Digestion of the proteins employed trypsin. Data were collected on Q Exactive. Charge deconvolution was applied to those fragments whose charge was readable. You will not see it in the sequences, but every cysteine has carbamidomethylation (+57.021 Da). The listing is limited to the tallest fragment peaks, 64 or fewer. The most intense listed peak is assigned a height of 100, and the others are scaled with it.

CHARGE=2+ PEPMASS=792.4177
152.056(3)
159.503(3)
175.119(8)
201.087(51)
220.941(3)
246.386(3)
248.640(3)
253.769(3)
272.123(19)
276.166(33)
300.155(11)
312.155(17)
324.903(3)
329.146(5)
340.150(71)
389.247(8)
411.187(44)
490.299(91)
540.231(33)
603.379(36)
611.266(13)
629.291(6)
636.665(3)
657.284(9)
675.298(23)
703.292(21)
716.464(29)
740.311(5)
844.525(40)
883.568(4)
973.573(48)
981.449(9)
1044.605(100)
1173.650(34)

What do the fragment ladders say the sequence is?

The neutral mass is 1582.821 Da for the 2+ precursor at m/z 792.4177.

Starting from water plus a proton (19.018), the y series reads from the C-terminus:
y1 175.119: +156.101 = R
y2 276.166: +101.047 = T
y3 389.247: +113.081 = L/I
y4 490.299: +101.052 = T
y5 603.379: +113.080 = L/I
y6 716.464: +113.085 = L/I
y7 844.525: +128.061 = Q
y8 973.573: +129.048 = E
y9 1044.605: +71.032 = A
y10 1173.650: +129.045 = E
From the final y ion to the whole peptide (MH+): 410.18 = an unassigned stretch

b ions read from the N-terminal end; the starting point is a proton (1.007):
b 340.150: +339.143 = an unassigned stretch
b 411.187: +71.037 = A
b 540.231: +129.044 = E
b 611.266: +71.035 = A
b 740.311: +129.045 = E
b 981.449: +241.138 = possibly L/I + Q (order not shown)

So far the sequence reads (339.143 Da)AEAEQLLTLTR, with masses in place of the unread parts. Mass does not tell L from I, so L stands for either.

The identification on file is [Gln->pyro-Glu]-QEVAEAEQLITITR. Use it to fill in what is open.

339.143 Da is [Gln->pyro-Glu]-QEV, whose residues add up to 339.143.
The whole peptide comes to 1582.820 Da, against 1582.821 measured.

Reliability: confident
Fragment annotation: y9 at 1044.605, y4 at 490.299, b3 at 340.150, internal AE at 201.087, y8 at 973.573, b4 at 411.187, y7 at 844.525, y5 at 603.379, y10 at 1173.650, y2 at 276.166, b5 at 540.231, y6 at 716.464, internal AEA at 272.123, a3 at 312.155, b6 at 611.266, internal EVA at 300.155, b9 at 981.449, y1 at 175.119, y3 at 389.247, internal AEQ at 329.146, b7 at 740.311